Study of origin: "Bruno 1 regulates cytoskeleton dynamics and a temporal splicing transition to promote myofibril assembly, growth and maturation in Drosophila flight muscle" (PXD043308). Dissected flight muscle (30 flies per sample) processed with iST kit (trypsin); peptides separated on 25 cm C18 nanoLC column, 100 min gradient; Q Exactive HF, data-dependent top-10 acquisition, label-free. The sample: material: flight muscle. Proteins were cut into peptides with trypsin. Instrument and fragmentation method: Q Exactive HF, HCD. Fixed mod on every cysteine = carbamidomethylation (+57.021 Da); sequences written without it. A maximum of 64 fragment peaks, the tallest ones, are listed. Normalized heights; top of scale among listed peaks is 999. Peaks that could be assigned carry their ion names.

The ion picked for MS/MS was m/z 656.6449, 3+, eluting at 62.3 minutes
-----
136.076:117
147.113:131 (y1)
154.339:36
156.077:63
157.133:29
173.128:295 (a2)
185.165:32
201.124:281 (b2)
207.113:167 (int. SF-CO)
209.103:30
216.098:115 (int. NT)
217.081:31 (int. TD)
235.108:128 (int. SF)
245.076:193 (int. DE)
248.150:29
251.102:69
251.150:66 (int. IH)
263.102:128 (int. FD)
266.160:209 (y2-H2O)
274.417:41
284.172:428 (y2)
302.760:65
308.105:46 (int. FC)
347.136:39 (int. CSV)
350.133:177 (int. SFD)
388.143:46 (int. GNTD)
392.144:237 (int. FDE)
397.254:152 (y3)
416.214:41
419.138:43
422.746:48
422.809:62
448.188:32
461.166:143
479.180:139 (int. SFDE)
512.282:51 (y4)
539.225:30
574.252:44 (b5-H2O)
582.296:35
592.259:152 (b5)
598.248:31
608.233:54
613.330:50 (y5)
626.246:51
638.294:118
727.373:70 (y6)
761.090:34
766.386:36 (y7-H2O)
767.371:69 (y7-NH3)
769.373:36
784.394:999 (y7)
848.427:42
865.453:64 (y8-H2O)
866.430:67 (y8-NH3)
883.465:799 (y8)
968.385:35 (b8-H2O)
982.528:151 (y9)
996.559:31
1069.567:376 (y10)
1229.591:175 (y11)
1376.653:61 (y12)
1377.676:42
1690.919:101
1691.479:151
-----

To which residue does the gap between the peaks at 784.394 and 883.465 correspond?
Delta = 99.071; match: valine (V) (residue mass 99.068).

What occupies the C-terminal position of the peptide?
That is lysine (K).

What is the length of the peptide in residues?
Residues: 17.

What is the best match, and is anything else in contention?
ISFDEFCSVVGNTDIHK
Match confidence: confident, 99%

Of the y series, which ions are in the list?
y1, y2, y3, y4, y5, y6, y7, y8, y9, y10, y11 and y12.